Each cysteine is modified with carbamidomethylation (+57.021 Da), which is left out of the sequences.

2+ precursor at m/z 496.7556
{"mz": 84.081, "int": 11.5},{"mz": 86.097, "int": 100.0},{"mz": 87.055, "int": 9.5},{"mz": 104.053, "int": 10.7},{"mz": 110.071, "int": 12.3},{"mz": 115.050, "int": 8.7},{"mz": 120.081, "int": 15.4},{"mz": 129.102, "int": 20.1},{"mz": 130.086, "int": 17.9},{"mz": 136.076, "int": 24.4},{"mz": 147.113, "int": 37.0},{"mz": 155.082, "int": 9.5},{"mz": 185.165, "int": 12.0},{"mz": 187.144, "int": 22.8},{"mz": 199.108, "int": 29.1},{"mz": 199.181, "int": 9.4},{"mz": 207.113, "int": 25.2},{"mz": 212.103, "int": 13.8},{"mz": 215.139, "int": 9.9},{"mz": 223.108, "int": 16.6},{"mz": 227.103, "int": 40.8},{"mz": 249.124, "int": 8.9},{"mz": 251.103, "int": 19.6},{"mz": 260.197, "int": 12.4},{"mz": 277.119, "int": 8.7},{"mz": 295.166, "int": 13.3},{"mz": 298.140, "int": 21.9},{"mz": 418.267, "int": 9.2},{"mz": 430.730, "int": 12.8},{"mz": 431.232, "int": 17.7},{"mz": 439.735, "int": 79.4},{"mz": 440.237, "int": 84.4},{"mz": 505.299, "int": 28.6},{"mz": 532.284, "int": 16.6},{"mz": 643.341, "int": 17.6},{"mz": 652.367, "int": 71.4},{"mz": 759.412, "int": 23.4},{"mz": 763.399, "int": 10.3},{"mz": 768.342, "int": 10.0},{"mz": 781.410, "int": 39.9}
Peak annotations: y1 (147.113); y2 (260.197); y4 (418.267); y5 (505.299); y6 (652.367); y7 (781.410); y8(2+) (439.735); b2 (115.050); b3 (212.103); y1-18 (129.102); y1-17 (130.086); y7-18 (763.399); y8-18(2+) (430.730); a2 (87.055); internal-GP (155.082); internal-PE-28 (199.108); internal-PE (227.103); internal-EF-28 (249.124); internal-EF (277.119); imm(K-17) (84.081); imm(L/I) (86.097); imm(F) (120.081); y8(2+) 13C (440.237)
Best hit: GGPEFSSALK
Assignment confidence: 99%
Modifications: none
Monoisotopic mass: 991.4975 Da
Explained intensity: 71%
Bond coverage: 7 of 9
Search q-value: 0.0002
Protein match: Protein AATF (AATF, Q9NY61)
Precursor neutral mass: 991.497 Da
Order not fixed by the main ion series: S7-A8

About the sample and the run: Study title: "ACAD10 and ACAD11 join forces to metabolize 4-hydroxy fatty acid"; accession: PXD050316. Origin (species): Homo sapiens. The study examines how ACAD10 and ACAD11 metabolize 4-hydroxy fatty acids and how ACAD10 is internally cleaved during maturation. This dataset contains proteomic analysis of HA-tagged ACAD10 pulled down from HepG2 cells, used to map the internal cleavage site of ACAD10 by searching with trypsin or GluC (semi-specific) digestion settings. Sample conditions: material: cell lysate affinity pull-down; extract: anti-HA pull-down. Enzyme: trypsin. MS instrument: Orbitrap Fusion Lumos | fragmentation: HCD.